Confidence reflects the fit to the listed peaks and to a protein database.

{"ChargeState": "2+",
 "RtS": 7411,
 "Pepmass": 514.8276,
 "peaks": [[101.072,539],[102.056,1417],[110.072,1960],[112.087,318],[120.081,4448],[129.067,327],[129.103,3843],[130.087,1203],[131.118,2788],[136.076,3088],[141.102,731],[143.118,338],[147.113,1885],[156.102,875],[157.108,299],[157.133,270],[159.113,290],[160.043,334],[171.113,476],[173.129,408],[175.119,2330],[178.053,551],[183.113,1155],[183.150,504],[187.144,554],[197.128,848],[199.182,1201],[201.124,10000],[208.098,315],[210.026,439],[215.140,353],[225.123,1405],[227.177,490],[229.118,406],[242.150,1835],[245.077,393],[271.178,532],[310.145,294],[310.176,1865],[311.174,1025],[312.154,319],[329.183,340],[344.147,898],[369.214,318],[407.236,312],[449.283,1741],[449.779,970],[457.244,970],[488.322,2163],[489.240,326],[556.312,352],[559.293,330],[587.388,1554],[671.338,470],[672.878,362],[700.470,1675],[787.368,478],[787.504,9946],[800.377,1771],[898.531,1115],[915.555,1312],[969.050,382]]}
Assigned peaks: 175.12 is y1 +R, 488.32 is y4 +SIL, 587.39 is y5 +V, 700.47 is y6 +L, 787.50 is y7 +S, 915.56 is y8 +Q, 242.15 is b2 +IQ, 329.18 is b3 +S, 157.11 is y1-H2O, 271.18 is y2-NH3, 898.53 is y8-NH3, 449.28 is y8-H2O^2, 449.78 is y8-NH3^2, 225.12 is b2-NH3, 311.17 is b3-H2O, 312.15 is b3-NH3, 101.07 is Q immonium, 112.09 is R-NH3 immonium
Peptide call: IQSLVSILR
Probability: 99%
Modifications: none | Chemical formula: C46H85N13O13 | Calculated mass: 1027.6390 Da | Precursor error: +1.6 ppm | Matched intensity: 37% | Bond coverage: 6 of 8 | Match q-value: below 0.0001 | Neutral mass: 1027.641 Da | Order not fixed by the main ion series: S6-L8

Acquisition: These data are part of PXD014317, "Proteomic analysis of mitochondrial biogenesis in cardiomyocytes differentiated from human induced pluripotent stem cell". The study's record names Homo sapiens and Mus musculus. Isolated mitochondria lysed in 4% SDS Tris buffer; 15 µg protein run on SDS-PAGE, whole lane excised, in-gel trypsin digestion, C18 desalting; LC-MS/MS on Q Exactive. Experimental condition: material: iPSC-derived cardiomyocytes; time: day 39 of differentiation; extract: mitochondria-enriched protein extract. The digesting enzyme was trypsin. Measured on Q Exactive.